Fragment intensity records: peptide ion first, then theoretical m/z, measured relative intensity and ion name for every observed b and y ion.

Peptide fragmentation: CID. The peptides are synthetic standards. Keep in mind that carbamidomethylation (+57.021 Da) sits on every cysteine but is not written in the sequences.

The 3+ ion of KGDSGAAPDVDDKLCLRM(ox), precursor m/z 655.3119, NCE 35
```
583.29; 1.000 "y9²⁺"
799.36; 0.786 "b9"
918.42; 0.699 "y17²⁺"
595.27; 0.588 "y4"
708.35; 0.570 "y5"
476.24; 0.509 "y7²⁺"
1013.45; 0.402 "b11"
587.28; 0.372 "b7"
832.39; 0.368 "y15²⁺"
628.79; 0.357 "b13²⁺"
689.33; 0.279 "y11²⁺"
1128.48; 0.257 "b12"
418.73; 0.235 "y6²⁺"
788.88; 0.169 "y14²⁺"
685.33; 0.166 "b14²⁺"
724.85; 0.147 "y12²⁺"
889.91; 0.147 "y16²⁺"
898.43; 0.142 "b10"
836.45; 0.115 "y6"
435.24; 0.113 "y3"
899.94; 0.107 "b17²⁺"
516.24; 0.085 "b6"
1066.50; 0.076 "y8"
951.48; 0.075 "y7"
765.35; 0.072 "b15²⁺"
760.37; 0.070 "y13²⁺"
301.15; 0.070 "b3"
322.15; 0.062 "y2"
533.75; 0.060 "y8²⁺"
821.89; 0.048 "b16²⁺"
1377.65; 0.042 "y11"
354.68; 0.035 "y5²⁺"
1256.58; 0.034 "b13"
388.18; 0.033 "b4"
445.20; 0.026 "b5"
1165.57; 0.024 "y9"
640.80; 0.021 "y10²⁺"
684.33; 0.015 "b8"
564.74; 0.014 "b12²⁺"
400.18; 0.009 "b9²⁺"
449.72; 0.008 "b10²⁺"
1280.60; 0.008 "y10"
507.23; 0.007 "b11²⁺"
298.14; 0.005 "y4²⁺"
1448.69; 0.004 "y12"
186.12; 0.004 "b2"
223.11; 0.004 "b5²⁺"
294.14; 0.002 "b7²⁺"
1576.75; 0.001 "y14"
1519.72; 0.001 "y13"
1663.78; 0.001 "y15"
1369.66; 0.001 "b14"
```

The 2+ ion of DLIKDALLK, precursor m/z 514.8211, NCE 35
```
687.44; 1.000 "y6"
457.31; 0.728 "y8²⁺"
400.77; 0.634 "y7²⁺"
800.52; 0.541 "y7"
559.34; 0.464 "y5"
444.32; 0.398 "y4"
229.12; 0.375 "b2"
585.32; 0.274 "b5"
882.53; 0.216 "b8"
769.45; 0.193 "b7"
260.20; 0.122 "y2"
342.20; 0.089 "b3"
656.36; 0.052 "b6"
344.22; 0.046 "y6²⁺"
470.30; 0.036 "b4"
147.11; 0.035 "y1"
373.28; 0.030 "y3"
385.23; 0.005 "b7²⁺"
328.68; 0.002 "b6²⁺"
913.61; 0.001 "y8"
280.18; 0.001 "y5²⁺"
```

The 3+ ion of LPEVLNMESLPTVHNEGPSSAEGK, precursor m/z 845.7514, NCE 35
```
705.34; 1.000 "y14²⁺"
992.46; 0.852 "y19²⁺"
1098.53; 0.588 "y21²⁺"
869.92; 0.465 "y17²⁺"
732.35; 0.444 "y8"
837.93; 0.339 "b15²⁺"
761.88; 0.321 "y15²⁺"
1049.00; 0.295 "y20²⁺"
805.39; 0.294 "y16²⁺"
975.44; 0.289 "y10"
1112.50; 0.274 "y11"
861.39; 0.241 "y9"
926.47; 0.222 "b8"
556.75; 0.201 "y11²⁺"
439.26; 0.200 "b4"
797.42; 0.198 "b7"
666.38; 0.185 "b6"
675.33; 0.183 "y7"
1409.67; 0.166 "y14"
1126.58; 0.164 "b10"
1013.50; 0.163 "b9"
902.45; 0.138 "b16²⁺"
552.34; 0.131 "b5"
979.49; 0.131 "b18²⁺"
340.19; 0.121 "b3"
1102.04; 0.120 "b21²⁺"
656.81; 0.104 "y13²⁺"
1211.57; 0.095 "y12"
1211.58; 0.095 "y23²⁺"
488.22; 0.091 "y10²⁺"
578.28; 0.091 "y6"
1312.61; 0.087 "y13"
606.29; 0.079 "y12²⁺"
930.96; 0.077 "b17²⁺"
1066.52; 0.068 "b20²⁺"
491.25; 0.062 "y5"
404.21; 0.046 "y4"
1324.68; 0.043 "b12"
1423.75; 0.043 "b13"
338.17; 0.043 "y7²⁺"
1522.75; 0.029 "y15"
431.20; 0.027 "y9²⁺"
333.18; 0.025 "y3"
1223.63; 0.019 "b11"
289.64; 0.018 "y6²⁺"
1860.92; 0.013 "b17"
246.13; 0.012 "y5²⁺"
```